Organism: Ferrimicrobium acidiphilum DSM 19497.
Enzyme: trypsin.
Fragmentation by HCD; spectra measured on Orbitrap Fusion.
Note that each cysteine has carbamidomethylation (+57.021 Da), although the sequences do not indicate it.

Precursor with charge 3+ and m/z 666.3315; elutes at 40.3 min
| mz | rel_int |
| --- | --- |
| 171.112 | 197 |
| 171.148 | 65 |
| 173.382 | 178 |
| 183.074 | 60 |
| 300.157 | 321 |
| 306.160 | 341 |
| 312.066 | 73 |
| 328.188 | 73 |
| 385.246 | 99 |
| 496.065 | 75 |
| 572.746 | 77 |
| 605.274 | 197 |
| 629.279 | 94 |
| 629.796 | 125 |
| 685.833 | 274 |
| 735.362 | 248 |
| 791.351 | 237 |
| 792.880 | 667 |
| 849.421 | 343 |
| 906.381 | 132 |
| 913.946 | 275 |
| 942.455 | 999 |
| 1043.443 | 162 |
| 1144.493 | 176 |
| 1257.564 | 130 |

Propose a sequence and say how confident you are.
LGEIDVLLTHDWPSDMR
Probability correct: 99%

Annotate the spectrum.
ion	m/z
b2	171.11
b3	300.16
y2	306.16
int IDV	328.19
y9(2+)	572.75
y5	605.27
y11(2+)	685.83
y12(2+)	735.36
y6	791.35
y13(2+)	792.88
y14(2+)	849.42
y7	906.38
y15(2+)	913.95
y16(2+)	942.46
y8	1043.44
y9	1144.49
y10	1257.56

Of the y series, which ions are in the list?
y2, y5, y6, y7, y8, y9, y10, y11, y12, y13, y14, y15 and y16.